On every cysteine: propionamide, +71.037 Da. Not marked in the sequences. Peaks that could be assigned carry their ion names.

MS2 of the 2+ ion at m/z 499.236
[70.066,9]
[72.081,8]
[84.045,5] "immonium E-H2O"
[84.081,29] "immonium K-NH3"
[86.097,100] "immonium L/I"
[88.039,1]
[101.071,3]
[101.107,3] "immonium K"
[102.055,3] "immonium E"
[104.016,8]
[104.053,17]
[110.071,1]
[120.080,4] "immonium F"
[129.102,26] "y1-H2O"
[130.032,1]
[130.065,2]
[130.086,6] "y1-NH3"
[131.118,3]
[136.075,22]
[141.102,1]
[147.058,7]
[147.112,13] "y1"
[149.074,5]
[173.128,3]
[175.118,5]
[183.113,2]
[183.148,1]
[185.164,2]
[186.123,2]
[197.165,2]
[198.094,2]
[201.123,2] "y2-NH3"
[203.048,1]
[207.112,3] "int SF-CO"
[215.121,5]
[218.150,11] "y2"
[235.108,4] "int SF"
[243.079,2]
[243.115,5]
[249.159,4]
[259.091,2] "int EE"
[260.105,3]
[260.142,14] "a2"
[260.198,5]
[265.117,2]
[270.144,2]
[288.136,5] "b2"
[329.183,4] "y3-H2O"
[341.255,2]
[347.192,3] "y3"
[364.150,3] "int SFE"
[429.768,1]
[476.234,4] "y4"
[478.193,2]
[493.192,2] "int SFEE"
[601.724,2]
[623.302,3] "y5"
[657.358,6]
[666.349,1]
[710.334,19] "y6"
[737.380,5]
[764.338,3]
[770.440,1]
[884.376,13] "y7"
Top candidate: ICSFEEAK, probability 99%
Modifications: only the fixed ones | Molecular formula: C43H68N10O15S | Calculated monoisotopic mass: 996.4586 Da | From protein: Serine/threonine-protein phosphatase 2B catalytic subunit beta isoform (PPP3CB, P16298) | Taxon: Homo sapiens

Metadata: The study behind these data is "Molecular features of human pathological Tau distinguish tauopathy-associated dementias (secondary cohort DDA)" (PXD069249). The biological material was derived from Homo sapiens. Conditions of this sample: material: brain tissue, Brodmann area 39; extract: sarkosyl-insoluble fraction; clinical group: Pick's disease. Proteins were subjected to digestion with trypsin. The instrument was Q Exactive HF, and the fragmentation method was HCD.